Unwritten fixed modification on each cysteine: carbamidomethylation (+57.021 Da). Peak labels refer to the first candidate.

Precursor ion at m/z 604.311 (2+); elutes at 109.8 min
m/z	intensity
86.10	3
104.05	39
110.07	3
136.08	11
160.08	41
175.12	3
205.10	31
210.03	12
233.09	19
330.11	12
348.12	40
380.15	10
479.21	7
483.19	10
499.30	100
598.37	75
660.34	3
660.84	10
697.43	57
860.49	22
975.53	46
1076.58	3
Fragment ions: y1 at 175.12; y5 at 499.30; y6 at 598.37; y7 at 697.43; y8 at 860.49; y9 at 975.53; b2 at 233.09; b3 at 348.12; b3-H2O at 330.11; a2 at 205.10; internal TDY at 380.15; internal TDYV at 479.21; imm(M) at 104.05; imm(Y) at 136.08
Proposed sequence: MTDYVVPAGVR [very strong, 99%]
Mods: none; Theoretical neutral mass: 1206.6067 Da; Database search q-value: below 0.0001; Protein's organism: Pseudomonas putida; Precursor neutral mass: 1206.607 Da; Stretches of unproven order: M1-T2, P7-V10

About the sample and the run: Taxonomy: Pseudomonas putida KT2440. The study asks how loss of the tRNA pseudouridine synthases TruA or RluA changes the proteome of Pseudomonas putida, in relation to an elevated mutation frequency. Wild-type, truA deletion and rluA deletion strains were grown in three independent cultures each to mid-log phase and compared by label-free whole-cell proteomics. The sample: strain: PaW85 (KT2440 isogenic); material: whole cells; genotype: truA deletion; medium: M9 glucose + casamino acids; time: mid-log phase. Protein digestion was performed with trypsin. The instrument used was LTQ Orbitrap XL.